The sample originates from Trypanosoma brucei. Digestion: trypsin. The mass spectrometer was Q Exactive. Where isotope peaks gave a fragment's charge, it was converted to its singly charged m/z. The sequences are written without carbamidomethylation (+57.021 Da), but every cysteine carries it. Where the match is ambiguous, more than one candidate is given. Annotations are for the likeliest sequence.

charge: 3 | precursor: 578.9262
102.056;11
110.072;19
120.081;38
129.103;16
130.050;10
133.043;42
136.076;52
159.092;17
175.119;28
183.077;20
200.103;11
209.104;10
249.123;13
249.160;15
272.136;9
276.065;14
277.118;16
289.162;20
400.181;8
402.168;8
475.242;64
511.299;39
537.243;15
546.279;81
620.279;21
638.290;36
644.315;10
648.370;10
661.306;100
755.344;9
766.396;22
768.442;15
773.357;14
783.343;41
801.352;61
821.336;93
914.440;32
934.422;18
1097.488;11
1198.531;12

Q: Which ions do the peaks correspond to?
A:
* 175.119 = y1+
* 289.162 = y2+
* 475.242 = y3+
* 546.279 = y4+
* 661.306 = y5+
* 821.336 = y6+
* 934.422 = y7+
* 1097.488 = y8+
* 1198.531 = y9+
* 130.050 = b1+
* 400.181 = b4+
* 537.243 = b5+
* 638.290 = b6+
* 801.352 = b7+
* 914.440 = b8+
* 272.136 = y2-NH3+
* 402.168 = y6-H2O++
* 183.077 = b2-H2O+
* 620.279 = b6-H2O+
* 783.343 = b7-H2O+
* 102.056 = a1+
* 773.357 = a7+
* 200.103 = internal AQ
* 209.104 = internal AH
* 276.065 = internal CD
* 110.072 = immonium H
* 133.043 = immonium C(cam)
* 136.076 = immonium Y
* 159.092 = immonium W

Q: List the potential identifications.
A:
* (+42.01)-SAQAHTYLCDAWNR, 0.99

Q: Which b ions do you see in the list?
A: b1, b4, b5, b6, b7 and b8.

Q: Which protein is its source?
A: Gim5A protein (Tb09.211.2730, Q38DN1), residues 2 to 15 (shared; other genes: 1).

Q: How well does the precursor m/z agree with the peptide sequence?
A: The calculated m/z is 578.9266, so the error is -0.7 ppm.

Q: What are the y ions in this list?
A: y1, y2, y3, y4, y5, y6, y7, y8 and y9.